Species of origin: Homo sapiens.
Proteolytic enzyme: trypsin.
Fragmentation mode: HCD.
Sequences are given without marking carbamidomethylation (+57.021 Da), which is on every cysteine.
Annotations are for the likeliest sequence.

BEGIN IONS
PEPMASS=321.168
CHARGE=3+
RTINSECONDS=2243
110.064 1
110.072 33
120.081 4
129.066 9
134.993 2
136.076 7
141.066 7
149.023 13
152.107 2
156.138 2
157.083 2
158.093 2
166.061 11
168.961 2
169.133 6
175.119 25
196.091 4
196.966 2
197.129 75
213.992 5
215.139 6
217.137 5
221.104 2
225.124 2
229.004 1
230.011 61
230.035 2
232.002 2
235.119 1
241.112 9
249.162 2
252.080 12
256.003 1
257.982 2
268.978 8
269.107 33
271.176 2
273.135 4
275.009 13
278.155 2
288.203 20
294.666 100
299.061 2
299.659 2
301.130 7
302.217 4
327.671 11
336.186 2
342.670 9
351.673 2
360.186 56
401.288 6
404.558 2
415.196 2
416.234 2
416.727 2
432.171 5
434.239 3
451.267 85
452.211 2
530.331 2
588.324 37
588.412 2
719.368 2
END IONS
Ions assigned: y4++ 294.666 | y3 451.267 | y5++ 360.186 | y4 588.324 | internal MH 269.107 | imm(H) 110.072 | y1 175.119 | y2 288.203 | internal MH-CO 241.112 | imm(Y) 136.076 | internal HY 301.130 | a2 215.139 | internal MHY 432.171 | internal HY-CO 273.135 | y3-NH3 434.239 | y6++ 416.727 | y5-NH3++ 351.673 | y6+++ 278.155 | b2-H2O 225.124 | y2-NH3 271.176 | y5 719.368 | y1-NH3 158.093
Proposed peptide: ELMHYLR
Match probability: 0.99
Mods: none; Monoisotopic mass: 960.4851 Da; Explained intensity: 59%; Source protein: Condensin-2 complex subunit D3 (NCAPD3, P42695); Residues: 1222-1228; Protein's organism: Homo sapiens; Neutral mass: 960.482 Da